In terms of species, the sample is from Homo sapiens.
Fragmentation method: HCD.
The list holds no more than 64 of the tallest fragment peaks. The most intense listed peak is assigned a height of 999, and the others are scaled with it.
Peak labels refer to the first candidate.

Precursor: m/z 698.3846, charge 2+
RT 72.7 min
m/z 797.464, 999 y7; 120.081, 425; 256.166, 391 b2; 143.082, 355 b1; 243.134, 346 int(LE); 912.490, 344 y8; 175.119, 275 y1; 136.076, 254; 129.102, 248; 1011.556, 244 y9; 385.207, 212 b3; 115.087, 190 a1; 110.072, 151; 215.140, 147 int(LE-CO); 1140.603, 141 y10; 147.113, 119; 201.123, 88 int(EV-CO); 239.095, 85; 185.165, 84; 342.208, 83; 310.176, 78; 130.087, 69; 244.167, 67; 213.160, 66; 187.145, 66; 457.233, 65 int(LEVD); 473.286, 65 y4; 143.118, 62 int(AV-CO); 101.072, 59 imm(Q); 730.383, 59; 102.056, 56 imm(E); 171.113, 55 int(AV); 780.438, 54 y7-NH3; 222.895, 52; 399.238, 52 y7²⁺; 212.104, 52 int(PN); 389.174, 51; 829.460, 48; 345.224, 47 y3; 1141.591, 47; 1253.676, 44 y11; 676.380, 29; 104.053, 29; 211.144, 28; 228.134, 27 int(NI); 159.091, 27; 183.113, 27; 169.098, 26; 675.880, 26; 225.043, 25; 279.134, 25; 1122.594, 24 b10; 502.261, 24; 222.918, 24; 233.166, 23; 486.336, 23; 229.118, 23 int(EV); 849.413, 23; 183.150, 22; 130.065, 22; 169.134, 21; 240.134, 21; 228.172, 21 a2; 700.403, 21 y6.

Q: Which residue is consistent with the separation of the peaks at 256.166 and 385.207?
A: The gap amounts to 129.041; the matching residue is glutamate (E) at residue mass 129.043.

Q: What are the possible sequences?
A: [Carbamyl]-VLEVDPNIQAVR
Estimated confidence: 99%
Alternatives: n/a

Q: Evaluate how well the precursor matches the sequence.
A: Taking 698.3832 as the calculated m/z, the error equals +2.1 ppm.

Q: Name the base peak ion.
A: At m/z 797.464: y7, corresponding to the last 7 residues (PNIQAVR), charge 1+.

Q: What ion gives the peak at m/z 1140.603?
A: Assignment for m/z 1140.603: y10, i.e. the last 10 residues (EVDPNIQAVR), charge 1+.

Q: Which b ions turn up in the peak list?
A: b1, b2, b3 and b10.